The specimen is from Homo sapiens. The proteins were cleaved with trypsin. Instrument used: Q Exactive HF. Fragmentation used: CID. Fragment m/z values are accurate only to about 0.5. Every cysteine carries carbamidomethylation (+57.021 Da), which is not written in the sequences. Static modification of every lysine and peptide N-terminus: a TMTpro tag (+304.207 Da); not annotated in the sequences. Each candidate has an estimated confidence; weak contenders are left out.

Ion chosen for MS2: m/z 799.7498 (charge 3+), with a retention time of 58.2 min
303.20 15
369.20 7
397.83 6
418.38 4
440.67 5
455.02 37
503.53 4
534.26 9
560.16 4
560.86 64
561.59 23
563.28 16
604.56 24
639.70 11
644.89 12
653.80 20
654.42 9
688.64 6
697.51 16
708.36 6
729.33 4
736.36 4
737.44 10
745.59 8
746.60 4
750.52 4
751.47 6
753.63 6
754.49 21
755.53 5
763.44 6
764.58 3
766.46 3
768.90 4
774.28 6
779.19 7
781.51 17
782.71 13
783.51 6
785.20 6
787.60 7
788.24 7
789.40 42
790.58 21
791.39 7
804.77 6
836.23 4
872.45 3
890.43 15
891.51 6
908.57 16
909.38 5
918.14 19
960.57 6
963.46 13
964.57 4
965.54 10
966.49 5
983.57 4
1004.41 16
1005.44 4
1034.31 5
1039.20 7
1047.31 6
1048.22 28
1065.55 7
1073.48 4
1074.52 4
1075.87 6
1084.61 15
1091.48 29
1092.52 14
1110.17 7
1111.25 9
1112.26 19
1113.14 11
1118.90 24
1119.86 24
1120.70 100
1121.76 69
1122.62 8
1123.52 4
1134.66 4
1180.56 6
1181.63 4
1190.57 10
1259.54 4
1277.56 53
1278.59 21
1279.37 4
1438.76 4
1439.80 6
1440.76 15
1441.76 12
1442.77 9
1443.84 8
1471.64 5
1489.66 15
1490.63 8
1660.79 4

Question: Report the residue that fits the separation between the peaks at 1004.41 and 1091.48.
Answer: Measured gap 87.07 versus residue mass 87.03: a match to serine (S).

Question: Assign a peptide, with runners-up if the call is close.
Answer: KGNPDSVSNTPEMEQR (confidence 99%)

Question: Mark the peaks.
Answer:
  1120.70 b5
  1121.76 b5 iso1
  560.86 b5++
  1277.56 y11
  789.40 y6
  455.02 b3++
  1091.48 y9
  1048.22 b14++
  604.56 b6++
  790.58 y6 iso1
  1278.59 y11 iso1
  754.49 b9++
  653.80 b7++
  918.14 b12++
  1112.26 b15++
  908.57 b3
  563.28 y4
  697.51 b8++
  1004.41 y8
  1489.66 y13
  303.20 y2
  890.43 y7
  1092.52 y9 iso1
  639.70 y11++
  1190.57 y10
  737.44 b1
  1490.63 y13 iso1
  397.83 b2++
  909.38 b3 iso1
  1471.64 y13-H2O
  1073.48 y9-H2O
  1005.44 y8 iso1
  1259.54 y11-H2O
  983.57 b13++
  1660.79 y15
  872.45 y7-H2O
  766.46 a2

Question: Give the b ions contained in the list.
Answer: b1, b2, b3, b5, b6, b7, b8, b9, b12, b13, b14 and b15.

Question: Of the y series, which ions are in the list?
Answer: y2, y4, y6, y7, y8, y9, y10, y11, y13 and y15.